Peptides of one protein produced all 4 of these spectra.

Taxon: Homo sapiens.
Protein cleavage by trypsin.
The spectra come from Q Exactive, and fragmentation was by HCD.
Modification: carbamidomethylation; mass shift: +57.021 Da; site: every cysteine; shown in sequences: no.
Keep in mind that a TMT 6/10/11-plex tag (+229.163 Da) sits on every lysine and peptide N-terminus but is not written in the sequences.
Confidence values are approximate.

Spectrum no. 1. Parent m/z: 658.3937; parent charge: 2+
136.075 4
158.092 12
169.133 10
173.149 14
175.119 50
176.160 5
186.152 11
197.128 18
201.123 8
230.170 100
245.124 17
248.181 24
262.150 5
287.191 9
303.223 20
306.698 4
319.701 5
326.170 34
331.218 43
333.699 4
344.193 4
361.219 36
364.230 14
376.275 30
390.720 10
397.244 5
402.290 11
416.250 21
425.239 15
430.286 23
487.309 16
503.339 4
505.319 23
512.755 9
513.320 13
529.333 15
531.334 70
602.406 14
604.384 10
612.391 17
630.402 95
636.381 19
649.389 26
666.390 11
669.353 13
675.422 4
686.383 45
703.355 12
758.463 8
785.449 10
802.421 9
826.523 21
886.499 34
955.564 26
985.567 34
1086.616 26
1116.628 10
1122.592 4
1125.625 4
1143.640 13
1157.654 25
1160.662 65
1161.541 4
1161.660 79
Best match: TVTVPVEVSR (99%)
Marked peaks: 158.092 y1-NH3; 169.133 VP-CO internal; 175.119 y1; 197.128 VP internal; 201.123 VT internal; 230.170 cleaved tag; 245.124 y2-NH3; 262.150 y2; 303.223 a1; 326.170 PVE internal; 331.218 b1; 344.193 y3-NH3; 361.219 y3; 397.244 VTVP internal; 402.290 a2; 425.239 VPVE internal; 430.286 b2; 503.339 a3; 513.320 b3-H2O; 531.334 b3; 602.406 a4; 612.391 b4-H2O; 630.402 b4; 649.389 p-H2O(2+); 669.353 y6-NH3; 686.383 y6; 785.449 y7; 826.523 b6; 886.499 y8; 955.564 b7; 985.567 y9

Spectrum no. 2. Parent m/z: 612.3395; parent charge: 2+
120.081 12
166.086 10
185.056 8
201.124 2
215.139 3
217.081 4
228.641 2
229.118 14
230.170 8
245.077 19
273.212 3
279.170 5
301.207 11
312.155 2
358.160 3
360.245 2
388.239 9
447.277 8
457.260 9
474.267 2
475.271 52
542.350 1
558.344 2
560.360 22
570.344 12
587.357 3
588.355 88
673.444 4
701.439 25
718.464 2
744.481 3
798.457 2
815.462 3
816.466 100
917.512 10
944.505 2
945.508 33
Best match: ASSIIDELF (99%)
Marked peaks: 120.081 imm. F; 166.086 y1; 201.124 SI internal; 217.081 DE-CO internal; 229.118 ID internal; 230.170 cleaved tag; 245.077 DE internal; 273.212 a1; 279.170 y2; 301.207 b1; 358.160 IDE internal; 360.245 a2; 388.239 b2; 447.277 a3; 457.260 b3-H2O; 475.271 b3; 560.360 a4; 570.344 b4-H2O; 588.355 b4; 673.444 a5; 701.439 b5; 798.457 b6-H2O; 816.466 b6; 917.512 a7; 945.508 b7

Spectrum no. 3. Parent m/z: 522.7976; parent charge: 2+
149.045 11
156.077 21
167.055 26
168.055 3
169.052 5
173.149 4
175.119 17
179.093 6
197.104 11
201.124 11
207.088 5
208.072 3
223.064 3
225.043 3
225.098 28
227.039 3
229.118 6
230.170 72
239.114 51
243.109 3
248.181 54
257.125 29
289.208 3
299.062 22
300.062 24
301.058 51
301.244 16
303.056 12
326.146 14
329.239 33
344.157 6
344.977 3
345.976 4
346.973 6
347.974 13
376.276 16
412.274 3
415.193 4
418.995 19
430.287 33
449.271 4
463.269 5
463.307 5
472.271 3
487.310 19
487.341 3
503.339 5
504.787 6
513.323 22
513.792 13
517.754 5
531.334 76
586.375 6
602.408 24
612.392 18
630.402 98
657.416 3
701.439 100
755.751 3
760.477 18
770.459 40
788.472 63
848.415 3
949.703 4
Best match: VTTVASHT (99%)
Marked peaks: 197.104 SH-CO internal; 201.124 TV internal; 207.088 SH-H2O internal; 225.098 SH internal; 230.170 cleaved tag; 239.114 y2-H2O; 257.125 y2; 301.244 a1; 326.146 y3-H2O; 329.239 b1; 344.157 y3; 412.274 b2-H2O; 415.193 y4; 430.287 b2; 463.269 b7(2+); 503.339 a3; 513.323 b3-H2O; 513.792 p-H2O(2+); 531.334 b3; 602.408 a4; 612.392 b4-H2O; 630.402 b4; 701.439 b5; 760.477 a6; 770.459 b6-H2O; 788.472 b6

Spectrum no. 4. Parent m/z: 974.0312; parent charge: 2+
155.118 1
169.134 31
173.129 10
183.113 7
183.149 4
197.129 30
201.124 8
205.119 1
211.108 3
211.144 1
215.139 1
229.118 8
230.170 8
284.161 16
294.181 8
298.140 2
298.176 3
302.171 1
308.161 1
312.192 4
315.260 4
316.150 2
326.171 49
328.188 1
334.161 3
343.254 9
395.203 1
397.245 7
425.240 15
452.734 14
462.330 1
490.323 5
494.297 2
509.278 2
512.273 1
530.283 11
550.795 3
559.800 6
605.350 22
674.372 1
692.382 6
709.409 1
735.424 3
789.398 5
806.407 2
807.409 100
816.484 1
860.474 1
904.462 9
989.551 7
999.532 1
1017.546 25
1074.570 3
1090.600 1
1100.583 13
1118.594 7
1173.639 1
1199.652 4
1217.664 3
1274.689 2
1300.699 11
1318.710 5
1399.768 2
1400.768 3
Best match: LFDSDPITVTVPVEVS (99%)
Marked peaks: 169.134 VP-CO internal; 173.129 TV-CO internal; 183.113 TV-H2O internal; 183.149 PI-CO internal; 197.129 VP internal; 201.124 TV internal; 205.119 y2; 211.108 VE-H2O internal; 211.144 PI internal; 215.139 IT internal; 229.118 VE internal; 230.170 cleaved tag; 284.161 TVT-H2O internal; 294.181 PIT-H2O internal; 298.176 TVP internal; 302.171 TVT internal; 312.192 PIT internal; 315.260 a1; 316.150 y3-H2O; 326.171 DPI internal; 328.188 VEV internal; 334.161 y3; 343.254 b1; 397.245 VTVP internal; 425.240 VPVE internal; 462.330 a2; 490.323 b2; 512.273 y5-H2O; 530.283 y5; 605.350 b3; 674.372 b4-H2O; 692.382 b4; 789.398 b5-H2O; 807.409 b5; 904.462 b6; 989.551 a7; 999.532 b7-H2O; 1017.546 b7; 1090.600 a8; 1100.583 b8-H2O; 1118.594 b8; 1199.652 b9-H2O; 1217.664 b9; 1300.699 b10-H2O; 1318.710 b10; 1399.768 b11-H2O; 1400.768 b11-H2O isotope

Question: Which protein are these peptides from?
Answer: Clusterin (CLU, P10909).

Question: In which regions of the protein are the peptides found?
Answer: ASSIIDELF (183-191), VTTVASHT (386-393), LFDSDPITVTVPVEVS (409-424), TVTVPVEVSR (416-425).

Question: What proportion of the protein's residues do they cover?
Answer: Coverage = 34/449 residues = 8%.